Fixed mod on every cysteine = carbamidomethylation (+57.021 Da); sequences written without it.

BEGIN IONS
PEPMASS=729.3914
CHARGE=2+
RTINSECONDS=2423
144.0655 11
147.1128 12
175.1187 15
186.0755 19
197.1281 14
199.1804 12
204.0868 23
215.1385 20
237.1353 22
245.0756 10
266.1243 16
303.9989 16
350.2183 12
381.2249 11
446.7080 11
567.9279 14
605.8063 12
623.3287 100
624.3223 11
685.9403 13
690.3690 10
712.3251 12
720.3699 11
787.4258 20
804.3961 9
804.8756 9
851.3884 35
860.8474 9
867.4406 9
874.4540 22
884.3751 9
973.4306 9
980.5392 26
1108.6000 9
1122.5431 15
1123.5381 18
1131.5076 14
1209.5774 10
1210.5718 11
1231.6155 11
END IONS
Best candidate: LLDELSPHTAPHK
Reliability: high, 90%
Modified residues: none | Mass error: +0.6 ppm | Matched intensity: 15% | Cleavages seen: 6 of 12 | Residues whose order the peaks leave open: D3-L5, H8-A10, P11-H12
Peak assignments: {"y1": 147.1128, "y3": 381.2249, "y6": 690.3690, "y7": 787.4258, "y8": 874.4540, "y11": 1231.6155, "a2": 199.1804}

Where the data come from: This one is from Bos taurus. The sample: material: testes parenchyma. The proteins had been digested by trypsin. Spectra were acquired by HCD fragmentation; the instrument was Q Exactive.